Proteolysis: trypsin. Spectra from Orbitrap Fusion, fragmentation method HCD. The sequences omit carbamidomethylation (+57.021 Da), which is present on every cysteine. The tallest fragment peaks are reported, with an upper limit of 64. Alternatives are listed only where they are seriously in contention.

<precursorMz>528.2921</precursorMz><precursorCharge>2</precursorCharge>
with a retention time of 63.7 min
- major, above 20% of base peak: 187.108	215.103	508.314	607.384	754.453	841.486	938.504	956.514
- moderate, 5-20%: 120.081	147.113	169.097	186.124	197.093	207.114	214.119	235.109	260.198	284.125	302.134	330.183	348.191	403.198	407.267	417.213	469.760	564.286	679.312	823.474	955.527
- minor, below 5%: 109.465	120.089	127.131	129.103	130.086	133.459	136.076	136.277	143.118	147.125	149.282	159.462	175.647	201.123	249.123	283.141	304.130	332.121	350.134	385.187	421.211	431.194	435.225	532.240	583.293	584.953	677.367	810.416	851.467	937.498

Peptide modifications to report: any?
Yes, it has deamidation on N2.

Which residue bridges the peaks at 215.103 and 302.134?
It works out to 87.031, which fits serine (S) (residue mass 87.032).

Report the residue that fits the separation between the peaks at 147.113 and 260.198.
A difference of 113.085 is observed; it matches leucine or isoleucine (L/I), residue mass 113.084.

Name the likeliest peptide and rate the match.
1) VN(deam)SFVTFLK 0.95

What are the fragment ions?
147.113 -> y1+; 260.198 -> y2+; 407.267 -> y3+; 508.314 -> y4+; 607.384 -> y5+; 754.453 -> y6+; 841.486 -> y7+; 956.514 -> y8+; 215.103 -> b2+; 302.134 -> b3+; 129.103 -> y1-H2O+; 130.086 -> y1-NH3+; 823.474 -> y7-H2O+; 938.504 -> y8-H2O+; 197.093 -> b2-H2O+; 284.125 -> b3-H2O+; 431.194 -> b4-H2O+; 187.108 -> a2+; 201.123 -> internal-VT; 207.114 -> internal-SF-CO; 235.109 -> internal-SF; 249.123 -> internal-TF; 330.183 -> internal-FVT-H2O; 348.191 -> internal-FVT; 350.134 -> internal-N(deam)SF; 435.225 -> internal-SFVT; 120.081 -> immonium F

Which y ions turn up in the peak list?
y1, y2, y3, y4, y5, y6, y7 and y8.

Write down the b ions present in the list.
b2 and b3.

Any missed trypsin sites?
None present.

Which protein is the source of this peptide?
Aspartate-proton symporter (yveA2, A0A0D8FWT5), residues 165 to 173.